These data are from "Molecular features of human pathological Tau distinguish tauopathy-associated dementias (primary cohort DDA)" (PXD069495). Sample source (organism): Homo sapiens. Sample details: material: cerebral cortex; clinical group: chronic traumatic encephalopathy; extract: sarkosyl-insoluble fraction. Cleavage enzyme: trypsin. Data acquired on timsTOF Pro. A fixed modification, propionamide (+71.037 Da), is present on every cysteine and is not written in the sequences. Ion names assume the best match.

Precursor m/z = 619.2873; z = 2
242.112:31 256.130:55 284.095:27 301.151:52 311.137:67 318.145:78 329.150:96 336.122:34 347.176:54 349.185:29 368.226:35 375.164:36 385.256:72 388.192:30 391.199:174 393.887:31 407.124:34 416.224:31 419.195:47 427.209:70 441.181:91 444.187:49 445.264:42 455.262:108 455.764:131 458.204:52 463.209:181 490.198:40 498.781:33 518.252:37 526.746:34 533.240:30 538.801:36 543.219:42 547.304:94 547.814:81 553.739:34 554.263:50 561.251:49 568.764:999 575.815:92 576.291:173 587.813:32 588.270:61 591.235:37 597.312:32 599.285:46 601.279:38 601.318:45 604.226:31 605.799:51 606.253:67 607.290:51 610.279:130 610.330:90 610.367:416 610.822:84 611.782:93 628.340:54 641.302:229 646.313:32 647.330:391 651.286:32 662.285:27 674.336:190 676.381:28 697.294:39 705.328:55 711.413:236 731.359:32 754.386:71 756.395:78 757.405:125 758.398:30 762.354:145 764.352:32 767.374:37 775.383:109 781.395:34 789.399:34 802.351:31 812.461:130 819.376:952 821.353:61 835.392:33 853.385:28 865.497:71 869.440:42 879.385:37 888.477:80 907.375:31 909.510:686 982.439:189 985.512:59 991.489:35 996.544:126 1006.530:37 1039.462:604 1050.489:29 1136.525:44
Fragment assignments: 463.21: y3 +NCR, 576.29: y4 +I, 647.33: y5 +A, 762.35: y6 +D, 819.38: y7 +G, 982.44: y8 +Y, 1039.46: y9 +G, 1136.53: y10 +P, 568.76: y10^2, 256.13: b3 +TPG, 419.20: b4 +Y, 591.24: b6 +GD, 662.29: b7 +A, 802.35: y7-17, 458.20: b5-18, 391.20: a4, 610.28: prec-18^2, 318.15: internal PGY, 336.12: internal YGD, 375.16: internal PGYG
Match: TPGYGDAINCR
Chance of being right: 99%
Chemical formula: C51H80N16O18S
Monoisotopic mass: 1236.5557 Da
Precursor error: +3.5 ppm
Bond coverage: 8 of 10
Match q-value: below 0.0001
Taxon: Homo sapiens
Residues the ladder does not order: N9-R11